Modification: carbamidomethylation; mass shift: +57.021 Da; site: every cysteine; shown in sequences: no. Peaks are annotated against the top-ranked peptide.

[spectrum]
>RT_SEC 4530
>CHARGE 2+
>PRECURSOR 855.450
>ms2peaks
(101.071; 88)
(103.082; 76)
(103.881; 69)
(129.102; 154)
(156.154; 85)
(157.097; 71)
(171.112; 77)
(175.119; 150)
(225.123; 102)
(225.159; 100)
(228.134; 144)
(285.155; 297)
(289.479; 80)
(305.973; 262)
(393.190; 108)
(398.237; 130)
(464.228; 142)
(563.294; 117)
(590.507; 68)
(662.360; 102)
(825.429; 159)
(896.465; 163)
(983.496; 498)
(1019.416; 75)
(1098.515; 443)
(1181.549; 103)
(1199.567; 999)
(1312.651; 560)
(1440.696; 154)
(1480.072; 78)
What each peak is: 175.12 -> y1, 393.19 -> y3, 464.23 -> y4, 563.29 -> y5, 662.36 -> y6, 825.43 -> y7, 896.47 -> y8, 983.50 -> y9, 1098.52 -> y10, 1199.57 -> y11, 1312.65 -> y12, 1440.70 -> y13, 171.11 -> b2, 398.24 -> b4, 1181.55 -> y11-H2O, 129.10 -> int(GV-CO), 157.10 -> int(GV), 228.13 -> int(VQ), 285.16 -> int(GVQ), 101.07 -> imm. Q
Putative IDs:
1. IGVQLTDSAYVVASMR (very high, 99%)
Modifications: none
Formula: C74H124N20O24S
Explained intensity: 82%
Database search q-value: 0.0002
Protein match: Phosphoenolpyruvate carboxykinase [GTP], mitochondrial (PCK2, Q16822)
Position in protein: 174-189
Taxon: Homo sapiens
Measured neutral mass: 1708.885 Da
Order not fixed by the main ion series: I1-G2, S14-M15

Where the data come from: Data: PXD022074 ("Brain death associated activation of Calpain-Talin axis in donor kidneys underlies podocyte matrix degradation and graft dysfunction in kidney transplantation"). Taxon: Homo sapiens. Recorded for this sample: run type: fraction series; material: kidney cortex biopsy, pooled; fraction: gel slice 11. Proteins were subjected to digestion with trypsin. The measurements were made on Q Exactive HF.